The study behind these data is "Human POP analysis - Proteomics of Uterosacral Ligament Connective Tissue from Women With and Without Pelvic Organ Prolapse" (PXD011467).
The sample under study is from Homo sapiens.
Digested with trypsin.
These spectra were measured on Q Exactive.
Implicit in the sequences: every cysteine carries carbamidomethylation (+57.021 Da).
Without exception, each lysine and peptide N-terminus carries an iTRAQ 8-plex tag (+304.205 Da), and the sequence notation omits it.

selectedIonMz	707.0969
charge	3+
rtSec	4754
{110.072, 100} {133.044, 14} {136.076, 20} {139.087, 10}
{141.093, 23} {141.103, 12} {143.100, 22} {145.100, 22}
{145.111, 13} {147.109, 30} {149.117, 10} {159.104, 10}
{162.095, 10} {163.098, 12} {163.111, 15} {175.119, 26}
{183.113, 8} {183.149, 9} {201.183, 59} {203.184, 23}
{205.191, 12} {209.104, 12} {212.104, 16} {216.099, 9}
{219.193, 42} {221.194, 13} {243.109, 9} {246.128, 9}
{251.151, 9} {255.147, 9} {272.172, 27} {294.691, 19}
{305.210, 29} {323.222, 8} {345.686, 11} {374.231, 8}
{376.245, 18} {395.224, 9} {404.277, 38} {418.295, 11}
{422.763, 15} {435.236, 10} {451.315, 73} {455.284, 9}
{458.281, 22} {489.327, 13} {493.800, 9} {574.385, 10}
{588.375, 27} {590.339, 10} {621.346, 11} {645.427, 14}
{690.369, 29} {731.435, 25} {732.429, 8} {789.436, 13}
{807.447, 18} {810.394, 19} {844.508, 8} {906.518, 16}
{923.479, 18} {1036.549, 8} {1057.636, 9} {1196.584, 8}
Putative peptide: AINQIAAALFTIHK (near certain)
Modified residues: only the fixed ones | Calculated mass: 2118.2775 Da | Explained intensity: 28% | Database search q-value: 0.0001 | Source protein: Nck-associated protein 1 (NCKAP1, Q9Y2A7) | Location: 1035-1048 | Taxon: Homo sapiens
Peak assignments:
m/z 110.07: immonium H
m/z 451.32: y1
m/z 305.21: whole tag
m/z 588.38: y2
m/z 731.44: b4
m/z 294.69: y2²⁺
m/z 376.25: b1
m/z 489.33: b2
m/z 1057.64: b8
m/z 844.51: b5